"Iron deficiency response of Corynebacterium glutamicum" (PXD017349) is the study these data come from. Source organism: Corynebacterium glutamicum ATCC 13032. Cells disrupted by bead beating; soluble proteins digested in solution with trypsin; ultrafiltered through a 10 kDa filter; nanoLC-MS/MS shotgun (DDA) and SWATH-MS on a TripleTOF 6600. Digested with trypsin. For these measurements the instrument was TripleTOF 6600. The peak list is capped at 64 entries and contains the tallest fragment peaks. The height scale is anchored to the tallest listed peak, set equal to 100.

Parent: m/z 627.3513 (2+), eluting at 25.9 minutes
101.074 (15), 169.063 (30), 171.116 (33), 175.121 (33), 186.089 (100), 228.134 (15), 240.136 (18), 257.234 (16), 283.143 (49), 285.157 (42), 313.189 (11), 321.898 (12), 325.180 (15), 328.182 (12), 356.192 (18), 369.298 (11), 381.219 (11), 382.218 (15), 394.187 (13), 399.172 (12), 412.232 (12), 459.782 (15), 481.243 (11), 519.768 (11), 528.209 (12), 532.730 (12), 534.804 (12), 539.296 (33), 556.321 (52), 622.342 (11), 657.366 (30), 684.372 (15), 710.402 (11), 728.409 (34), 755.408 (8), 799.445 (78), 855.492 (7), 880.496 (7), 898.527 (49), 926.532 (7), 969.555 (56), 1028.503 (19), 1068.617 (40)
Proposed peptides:
- GQVAVAATPGQVR (confidence 99%)
PTMs: none
Elemental formula: C53H92N18O17
Calculated mass: 1252.6888 Da
Mass error: -0.6 ppm
Share of listed intensity explained: 68%
Bonds covered: 8 of 12
Precursor neutral mass: 1252.688 Da
Order not shown by the fragments: G1-Q2, P9-V12
Peak identities:
101.074 15 ?
169.063 30 b2-17
171.116 33 ?
175.121 33 y1
186.089 100 b2
228.134 15 int QV
240.136 18 ?
257.234 16 ?
283.143 49 int PGQ
285.157 42 b3
313.189 11 int AVAA
321.898 12 ?
325.180 15 ?
328.182 12 ?
356.192 18 b4
369.298 11 ?
381.219 11 ?
382.218 15 ?
394.187 13 ?
399.172 12 ?
412.232 12 ?
459.782 15 ?
481.243 11 ?
519.768 11 ?
528.209 12 ?
532.730 12 ?
534.804 12 y11(2+)
539.296 33 y5-17
556.321 52 y5
622.342 11 ?
657.366 30 y6
684.372 15 ?
710.402 11 y7-18
728.409 34 y7
755.408 8 ?
799.445 78 y8
855.492 7 ?
880.496 7 y9-18
898.527 49 y9
926.532 7 ?
969.555 56 y10
1028.503 19 ?
1068.617 40 y11